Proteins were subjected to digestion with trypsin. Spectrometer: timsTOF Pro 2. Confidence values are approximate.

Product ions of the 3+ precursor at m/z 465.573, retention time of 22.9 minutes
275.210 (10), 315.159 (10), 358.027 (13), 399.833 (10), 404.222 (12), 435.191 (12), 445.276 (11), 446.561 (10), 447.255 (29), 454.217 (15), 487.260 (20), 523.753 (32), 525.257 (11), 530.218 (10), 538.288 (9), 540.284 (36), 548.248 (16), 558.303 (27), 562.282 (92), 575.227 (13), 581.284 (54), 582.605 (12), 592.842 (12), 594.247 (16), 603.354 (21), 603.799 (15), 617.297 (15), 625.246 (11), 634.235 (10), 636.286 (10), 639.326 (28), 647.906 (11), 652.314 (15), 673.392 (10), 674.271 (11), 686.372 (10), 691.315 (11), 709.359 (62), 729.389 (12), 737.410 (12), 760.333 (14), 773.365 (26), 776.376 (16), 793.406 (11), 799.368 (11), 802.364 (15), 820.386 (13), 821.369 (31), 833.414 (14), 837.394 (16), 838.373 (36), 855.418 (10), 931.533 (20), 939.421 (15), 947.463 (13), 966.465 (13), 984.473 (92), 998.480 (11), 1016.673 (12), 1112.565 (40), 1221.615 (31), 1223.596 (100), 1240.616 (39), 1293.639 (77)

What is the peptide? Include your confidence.
1. GPQKFQFDGDKK: firm

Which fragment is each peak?
* 275.210 = y2
* 447.255 = y4
* 562.282 = y5
* 709.359 = y6
* 837.394 = y7
* 984.473 = y8
* 1112.565 = y9
* 1240.616 = y10
* 558.303 = b5
* 686.372 = b6
* 833.414 = b7
* 820.386 = y7-NH3
* 966.465 = y8-H2O
* 1223.596 = y10-NH3
* 540.284 = b5-H2O

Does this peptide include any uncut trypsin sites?
2: after K4 and K11.

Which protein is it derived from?
6-phosphogluconate dehydrogenase, decarboxylating (PGD, P52209), residues 306 to 317.